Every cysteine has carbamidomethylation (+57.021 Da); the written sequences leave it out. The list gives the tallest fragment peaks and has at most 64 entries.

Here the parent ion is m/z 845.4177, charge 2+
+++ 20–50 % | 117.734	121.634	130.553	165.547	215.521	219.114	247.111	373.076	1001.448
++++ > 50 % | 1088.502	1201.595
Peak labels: y9 1088.502, y10 1201.595, b2 247.111, a2 219.114
Call: M[Oxidation]VELLSESYNPHVR
Confidence: low
Other possibilities: -
Measured neutral mass: 1688.821 Da

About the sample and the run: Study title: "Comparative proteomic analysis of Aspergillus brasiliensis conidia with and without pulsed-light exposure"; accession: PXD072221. Organism(s): Aspergillus brasiliensis CBS 101740. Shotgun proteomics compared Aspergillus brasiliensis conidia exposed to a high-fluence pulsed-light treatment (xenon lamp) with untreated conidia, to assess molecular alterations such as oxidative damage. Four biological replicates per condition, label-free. Sample conditions: strain: CBS 101740; material: conidia; treatment: untreated control; dose: 0 J/cm2. Digested with trypsin. Instrument for these spectra: Q Exactive HF.